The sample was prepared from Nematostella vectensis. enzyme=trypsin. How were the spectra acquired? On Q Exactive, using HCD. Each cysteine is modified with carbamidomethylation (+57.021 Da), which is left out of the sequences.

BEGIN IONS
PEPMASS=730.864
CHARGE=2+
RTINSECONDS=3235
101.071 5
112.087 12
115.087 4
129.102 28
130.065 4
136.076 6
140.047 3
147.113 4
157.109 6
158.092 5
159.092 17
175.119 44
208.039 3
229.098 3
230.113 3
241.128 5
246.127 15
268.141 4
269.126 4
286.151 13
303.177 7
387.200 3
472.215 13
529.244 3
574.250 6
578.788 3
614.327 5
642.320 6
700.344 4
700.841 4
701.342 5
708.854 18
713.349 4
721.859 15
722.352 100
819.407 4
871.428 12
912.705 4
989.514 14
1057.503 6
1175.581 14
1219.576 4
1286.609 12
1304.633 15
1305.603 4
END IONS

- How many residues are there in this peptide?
  12 residues in total.

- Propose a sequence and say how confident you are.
  REGEGITQWTQR
Confidence in the match: 99%

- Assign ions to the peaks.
  175.119 = y1; 303.177 = y2; 819.407 = y6; 989.514 = y8; 1175.581 = y10; 1304.633 = y11; 286.151 = b2; 472.215 = b4; 529.244 = b5; 642.320 = b6; 871.428 = b8; 1057.503 = b9; 1286.609 = b11; 157.109 = y1-H2O; 158.092 = y1-NH3; 387.200 = y3-NH3; 700.344 = y5-H2O; 701.342 = y5-NH3; 268.141 = b2-H2O; 269.126 = b2-NH3; 614.327 = a6; 721.859 = precursor-H2O^2+; 722.352 = precursor-NH3^2+; 230.113 = int(TQ); 101.071 = imm Q; 112.087 = imm R-NH3; 159.092 = imm W